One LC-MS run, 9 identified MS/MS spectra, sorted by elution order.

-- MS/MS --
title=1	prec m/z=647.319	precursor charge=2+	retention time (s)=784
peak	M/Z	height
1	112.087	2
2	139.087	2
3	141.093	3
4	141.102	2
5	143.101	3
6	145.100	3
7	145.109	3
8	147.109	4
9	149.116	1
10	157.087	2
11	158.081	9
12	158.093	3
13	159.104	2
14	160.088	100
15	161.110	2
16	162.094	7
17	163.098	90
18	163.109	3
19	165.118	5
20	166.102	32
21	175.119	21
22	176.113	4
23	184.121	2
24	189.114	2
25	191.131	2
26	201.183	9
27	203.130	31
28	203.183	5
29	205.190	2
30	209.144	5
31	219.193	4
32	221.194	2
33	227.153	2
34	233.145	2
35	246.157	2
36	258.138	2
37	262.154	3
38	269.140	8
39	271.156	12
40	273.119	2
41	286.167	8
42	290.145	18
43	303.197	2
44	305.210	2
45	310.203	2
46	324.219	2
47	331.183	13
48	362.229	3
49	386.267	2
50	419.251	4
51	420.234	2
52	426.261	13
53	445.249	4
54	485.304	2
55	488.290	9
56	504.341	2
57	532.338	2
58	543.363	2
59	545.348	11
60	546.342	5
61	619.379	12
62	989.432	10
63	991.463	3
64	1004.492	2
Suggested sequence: [+304.2054]-GGIDGQGDDR
Certainty: good, 90%
Other contenders: -
Calculated mass: 1292.6264 Da | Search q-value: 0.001 | Source protein: Heat shock protein DnaJ-like (MAE_44490, B0JTG8)
Fragment matches: y1 175.119, y2 290.145, b2 419.251, y1-17 158.093, b1 362.229, imm R-17 112.087, tag ion 305.210, b3 532.338, y2-17 273.119, b8 1004.492, a3 504.341

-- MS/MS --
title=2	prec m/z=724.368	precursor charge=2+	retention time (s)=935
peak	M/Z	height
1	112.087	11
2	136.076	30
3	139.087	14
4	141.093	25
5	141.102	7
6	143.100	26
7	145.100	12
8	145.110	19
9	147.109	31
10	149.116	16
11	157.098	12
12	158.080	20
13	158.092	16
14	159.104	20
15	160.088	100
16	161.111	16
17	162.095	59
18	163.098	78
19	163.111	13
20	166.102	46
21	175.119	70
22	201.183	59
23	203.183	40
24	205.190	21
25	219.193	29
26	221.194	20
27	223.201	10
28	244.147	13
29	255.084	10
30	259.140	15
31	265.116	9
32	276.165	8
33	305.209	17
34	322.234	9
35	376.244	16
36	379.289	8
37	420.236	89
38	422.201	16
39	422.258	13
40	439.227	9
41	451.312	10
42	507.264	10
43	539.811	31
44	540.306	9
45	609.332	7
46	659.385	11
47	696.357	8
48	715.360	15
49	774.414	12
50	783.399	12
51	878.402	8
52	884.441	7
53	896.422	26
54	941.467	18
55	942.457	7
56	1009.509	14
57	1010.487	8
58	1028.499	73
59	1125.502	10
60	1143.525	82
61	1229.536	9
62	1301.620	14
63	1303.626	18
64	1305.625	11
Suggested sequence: [+304.2054]-DSGTSSGIYTR
Certainty: firm, 99%
Other contenders: -
Calculated mass: 1446.7257 Da | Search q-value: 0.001 | Source protein: GTP 3',8-cyclase (moaA, B0JNC2)
Fragment matches: b1 420.236, y10 1028.499, y1 175.119, imm Y 136.076, b7 896.422, y9 941.467, tag ion 305.209, y3-17 422.201, y1-17 158.092, parent-18^2 715.360, y2-17 259.140, b8 1009.509, y7 783.399, imm R-17 112.087, b2 507.264, y3 439.227, b7-18 878.402, y6 696.357, y10-18 1010.487, y2 276.165, y5 609.332, y8 884.441

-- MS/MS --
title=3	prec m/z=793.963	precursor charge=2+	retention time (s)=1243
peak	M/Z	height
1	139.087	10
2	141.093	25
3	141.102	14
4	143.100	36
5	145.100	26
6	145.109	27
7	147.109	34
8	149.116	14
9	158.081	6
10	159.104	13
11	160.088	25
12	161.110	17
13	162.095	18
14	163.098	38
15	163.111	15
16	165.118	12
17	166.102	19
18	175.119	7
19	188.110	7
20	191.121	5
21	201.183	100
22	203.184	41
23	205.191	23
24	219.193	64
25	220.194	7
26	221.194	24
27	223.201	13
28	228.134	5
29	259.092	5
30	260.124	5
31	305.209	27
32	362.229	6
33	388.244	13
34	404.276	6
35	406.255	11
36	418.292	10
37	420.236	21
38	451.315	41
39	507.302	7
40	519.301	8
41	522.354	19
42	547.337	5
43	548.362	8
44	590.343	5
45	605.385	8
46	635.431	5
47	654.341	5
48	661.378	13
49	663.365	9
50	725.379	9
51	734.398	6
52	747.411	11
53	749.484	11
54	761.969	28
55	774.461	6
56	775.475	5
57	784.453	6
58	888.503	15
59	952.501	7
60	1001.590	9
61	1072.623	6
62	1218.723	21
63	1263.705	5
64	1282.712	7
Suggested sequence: [+304.2054]-TTM[+15.9949]AINIAK[+304.2054]
Certainty: good, 90%
Other contenders: -
Calculated mass: 1585.9323 Da | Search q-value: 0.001 | Source protein: non-specific protein-tyrosine kinase (MAE_32940, B0JLU2)
Fragment matches: y1 451.315, parent-64^2 761.969, tag ion 305.209, y2 522.354, b6-64 888.503, b4-64 661.378, b1 406.255, y4 749.484, b7-64 1001.590, b4 725.379, b6 952.501, b2 507.302, b5-64 774.461, b8-64 1072.623, b3-64 590.343, b3 654.341, y3 635.431

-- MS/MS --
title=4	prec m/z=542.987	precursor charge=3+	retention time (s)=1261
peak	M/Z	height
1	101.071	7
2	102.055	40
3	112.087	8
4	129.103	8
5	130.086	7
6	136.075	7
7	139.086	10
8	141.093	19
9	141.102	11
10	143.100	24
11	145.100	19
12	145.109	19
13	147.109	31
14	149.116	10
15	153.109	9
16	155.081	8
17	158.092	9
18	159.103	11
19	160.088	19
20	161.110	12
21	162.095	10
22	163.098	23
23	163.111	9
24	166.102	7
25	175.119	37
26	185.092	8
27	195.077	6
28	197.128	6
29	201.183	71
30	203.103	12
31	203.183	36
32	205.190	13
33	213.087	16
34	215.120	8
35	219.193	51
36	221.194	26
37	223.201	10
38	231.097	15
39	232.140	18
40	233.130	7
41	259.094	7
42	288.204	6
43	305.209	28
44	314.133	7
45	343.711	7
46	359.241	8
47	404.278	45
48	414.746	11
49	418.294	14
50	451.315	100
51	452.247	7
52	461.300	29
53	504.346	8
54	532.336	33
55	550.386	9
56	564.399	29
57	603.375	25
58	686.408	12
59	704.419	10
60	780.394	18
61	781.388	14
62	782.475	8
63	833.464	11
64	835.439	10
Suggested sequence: [+304.2054]-VGAATETELK[+304.2054]
Certainty: firm, 99%
Other contenders: -
Calculated mass: 1625.9450 Da | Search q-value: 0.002 | Source protein: Chaperonin GroEL (groEL2, B0JMZ9)
Fragment matches: y1 451.315, b1 404.278, imm E 102.055, b3 532.336, b2 461.300, y2 564.399, tag ion 305.209, b4 603.375, b5-18 686.408, b6 833.464, b5 704.419, a3 504.346

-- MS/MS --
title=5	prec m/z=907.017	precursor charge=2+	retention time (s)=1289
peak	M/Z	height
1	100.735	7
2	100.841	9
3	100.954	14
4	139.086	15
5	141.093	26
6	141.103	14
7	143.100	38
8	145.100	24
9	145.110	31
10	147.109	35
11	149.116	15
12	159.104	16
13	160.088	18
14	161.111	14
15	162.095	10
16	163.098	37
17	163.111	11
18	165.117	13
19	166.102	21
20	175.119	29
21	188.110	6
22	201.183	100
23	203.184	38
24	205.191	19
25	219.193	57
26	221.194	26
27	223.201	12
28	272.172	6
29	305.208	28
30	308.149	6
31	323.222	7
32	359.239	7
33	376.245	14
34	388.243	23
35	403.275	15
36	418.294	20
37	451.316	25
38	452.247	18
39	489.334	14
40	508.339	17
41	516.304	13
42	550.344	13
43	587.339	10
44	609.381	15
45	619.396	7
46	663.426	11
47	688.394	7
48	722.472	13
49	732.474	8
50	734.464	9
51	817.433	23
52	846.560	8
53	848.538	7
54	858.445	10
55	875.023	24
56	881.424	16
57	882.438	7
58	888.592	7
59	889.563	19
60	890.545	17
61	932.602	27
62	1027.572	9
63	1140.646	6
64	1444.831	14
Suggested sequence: [+304.2054]-M[+15.9949]QATEPILTGK[+304.2054]
Certainty: good, 90%
Other contenders: -
Calculated mass: 1812.0276 Da | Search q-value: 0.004 | Source protein: NAD(P)H-quinone oxidoreductase subunit K (ndhK, B0JSV5)
Fragment matches: tag ion 305.208, y6 932.602, y1 451.316, parent-64^2 875.023, b5-64 817.433, b1 452.247, y2 508.339, b5 881.424, y3 609.381, b2-64 516.304, y4 722.472, b3-64 587.339, b7-64 1027.572, b4-64 688.394, b8-64 1140.646

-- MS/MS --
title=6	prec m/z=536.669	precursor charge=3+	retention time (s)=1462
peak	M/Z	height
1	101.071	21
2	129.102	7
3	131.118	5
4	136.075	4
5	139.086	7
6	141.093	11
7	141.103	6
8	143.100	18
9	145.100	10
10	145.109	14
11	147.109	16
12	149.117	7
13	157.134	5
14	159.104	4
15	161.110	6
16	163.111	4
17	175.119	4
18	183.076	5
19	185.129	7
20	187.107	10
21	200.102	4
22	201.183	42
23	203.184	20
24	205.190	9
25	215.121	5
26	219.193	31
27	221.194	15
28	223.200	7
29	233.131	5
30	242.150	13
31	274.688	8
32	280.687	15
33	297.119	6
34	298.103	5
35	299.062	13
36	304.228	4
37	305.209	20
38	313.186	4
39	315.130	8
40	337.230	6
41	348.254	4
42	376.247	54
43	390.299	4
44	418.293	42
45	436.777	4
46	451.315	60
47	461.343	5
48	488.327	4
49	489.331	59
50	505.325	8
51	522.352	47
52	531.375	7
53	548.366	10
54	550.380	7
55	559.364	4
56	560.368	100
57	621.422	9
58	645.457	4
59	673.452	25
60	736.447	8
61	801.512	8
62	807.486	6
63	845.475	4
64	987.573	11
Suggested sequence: [+304.2054]-AIALQADVAK[+304.2054]
Certainty: firm, 99%
Other contenders: -
Calculated mass: 1606.9868 Da | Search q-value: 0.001 | Source protein: 3-oxoacyl-[acyl-carrier-protein] reductase (MAE_33900, B0JMC7)
Fragment matches: b3 560.368, y1 451.315, b2 489.331, b1 376.247, y2 522.352, b4 673.452, imm Q 101.071, tag ion 305.209, int. LQ 242.150, b7 987.573, y3 621.422, y2-17 505.325, int. QAD 315.130, y4 736.447, b5 801.512, int. IA 185.129, y5 807.486, int. IA-28 157.134, int. ALQ 313.186, a4 645.457, int. QA 200.102, a1 348.254

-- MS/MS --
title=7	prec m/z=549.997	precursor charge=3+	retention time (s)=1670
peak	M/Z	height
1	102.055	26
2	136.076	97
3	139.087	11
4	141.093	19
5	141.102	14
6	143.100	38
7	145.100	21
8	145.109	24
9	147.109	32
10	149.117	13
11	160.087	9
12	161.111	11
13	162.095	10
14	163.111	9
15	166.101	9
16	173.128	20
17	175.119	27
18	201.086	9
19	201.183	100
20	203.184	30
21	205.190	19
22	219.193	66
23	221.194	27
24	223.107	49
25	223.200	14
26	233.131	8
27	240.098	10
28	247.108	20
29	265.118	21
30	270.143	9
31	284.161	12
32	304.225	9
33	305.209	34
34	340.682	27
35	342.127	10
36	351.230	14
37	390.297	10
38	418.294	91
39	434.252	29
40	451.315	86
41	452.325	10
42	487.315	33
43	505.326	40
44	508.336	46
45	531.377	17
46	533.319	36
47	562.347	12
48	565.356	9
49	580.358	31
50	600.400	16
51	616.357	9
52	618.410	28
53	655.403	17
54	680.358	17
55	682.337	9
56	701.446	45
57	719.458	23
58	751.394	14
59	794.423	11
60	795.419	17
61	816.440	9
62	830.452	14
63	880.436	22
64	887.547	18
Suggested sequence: [+304.2054]-LSLTVSYEK[+304.2054]
Certainty: firm, 99%
Other contenders: -
Calculated mass: 1646.9704 Da | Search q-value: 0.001 | Source protein: Phenylalanine--tRNA ligase beta subunit (pheT, B0JNE3)
Fragment matches: imm Y 136.076, b1 418.294, y1 451.315, b4-18 701.446, b2 505.326, tag ion 305.209, b2-18 487.315, y2 580.358, b3 618.410, imm E 102.055, b4 719.458, b6-18 887.547, b3-18 600.400, y4 830.452, y2-18 562.347, a1 390.297

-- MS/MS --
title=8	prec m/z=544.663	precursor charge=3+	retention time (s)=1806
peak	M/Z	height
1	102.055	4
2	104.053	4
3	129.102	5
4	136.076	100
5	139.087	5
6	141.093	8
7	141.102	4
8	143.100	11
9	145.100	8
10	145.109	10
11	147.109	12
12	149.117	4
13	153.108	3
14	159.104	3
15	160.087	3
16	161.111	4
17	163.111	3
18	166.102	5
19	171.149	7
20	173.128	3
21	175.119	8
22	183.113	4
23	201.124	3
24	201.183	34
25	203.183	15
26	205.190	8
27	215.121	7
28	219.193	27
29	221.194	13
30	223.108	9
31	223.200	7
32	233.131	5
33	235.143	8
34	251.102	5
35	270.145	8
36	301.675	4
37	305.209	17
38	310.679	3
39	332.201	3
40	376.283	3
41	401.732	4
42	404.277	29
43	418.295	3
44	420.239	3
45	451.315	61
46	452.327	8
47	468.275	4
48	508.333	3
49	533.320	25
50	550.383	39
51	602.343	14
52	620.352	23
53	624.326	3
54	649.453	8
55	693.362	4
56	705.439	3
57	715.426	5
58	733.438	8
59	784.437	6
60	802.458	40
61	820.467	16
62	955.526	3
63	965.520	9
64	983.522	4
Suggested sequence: [+304.2054]-VESLSYVVK[+304.2054]
Certainty: firm, 99%
Other contenders: -
Calculated mass: 1630.9755 Da | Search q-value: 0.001 | Source protein: Indole-3-glycerol phosphate synthase (trpC, B0JTM2)
Fragment matches: imm Y 136.076, y1 451.315, b5-18 802.458, y2 550.383, b1 404.277, b2 533.320, b3 620.352, tag ion 305.209, b5 820.467, b3-18 602.343, b6-18 965.520, int. SY-28 223.108, b4 733.438, y3 649.453, b4-18 715.426, int. SY 251.102, int. SL-18 183.113, imm E 102.055, b6 983.522, a4 705.439, int. SL-28 173.128, a1 376.283, int. SL 201.124

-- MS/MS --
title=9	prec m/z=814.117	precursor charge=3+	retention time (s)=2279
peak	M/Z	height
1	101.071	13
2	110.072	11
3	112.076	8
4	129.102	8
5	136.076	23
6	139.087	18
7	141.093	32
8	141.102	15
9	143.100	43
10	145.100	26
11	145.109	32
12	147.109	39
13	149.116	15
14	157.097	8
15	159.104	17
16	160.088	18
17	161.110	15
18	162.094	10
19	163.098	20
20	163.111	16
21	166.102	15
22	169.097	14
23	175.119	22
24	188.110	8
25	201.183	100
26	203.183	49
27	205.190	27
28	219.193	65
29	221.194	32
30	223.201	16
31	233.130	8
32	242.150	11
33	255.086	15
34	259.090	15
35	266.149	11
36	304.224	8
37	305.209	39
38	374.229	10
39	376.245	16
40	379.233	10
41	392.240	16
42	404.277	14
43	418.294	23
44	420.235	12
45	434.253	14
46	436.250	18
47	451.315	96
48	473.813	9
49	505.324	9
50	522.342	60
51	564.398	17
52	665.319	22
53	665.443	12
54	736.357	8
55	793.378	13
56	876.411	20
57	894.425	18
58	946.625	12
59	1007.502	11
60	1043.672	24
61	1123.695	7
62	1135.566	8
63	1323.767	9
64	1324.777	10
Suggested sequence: [+304.2054]-MGGDAGTLQFDPPALTIK[+304.2054]
Certainty: firm, 99%
Other contenders: -
Calculated mass: 2439.3293 Da | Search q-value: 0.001 | Source protein: Plastocyanin (petE, B0JHN7)
Fragment matches: y1 451.315, y7^2 522.342, tag ion 305.209, y7 1043.672, b4 665.319, b7-18 876.411, b7 894.425, b1 436.250, y2 564.398, b6 793.378, imm Q 101.071, y6 946.625, y3 665.443, int. PPA 266.149, b8 1007.502, int. PPAL 379.233, y6^2 473.813, b9 1135.566, b5 736.357

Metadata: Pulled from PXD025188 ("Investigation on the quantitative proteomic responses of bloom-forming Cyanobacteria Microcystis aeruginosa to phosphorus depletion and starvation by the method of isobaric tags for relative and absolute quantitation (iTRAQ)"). Sample origin: Microcystis aeruginosa. Sample details: strain: FACHB-905; material: cells; medium: BG-11 with varied phosphorus; time: 7 days; mixed conditions: phosphorus 5.4 mg/L (2 replicates), 0.054 mg/L (3 replicates), 0 mg/L (3 replicates); fraction: SCX fraction 6. The digest was prepared with trypsin. Mass spectrometer Q Exactive HF, fragmentation HCD.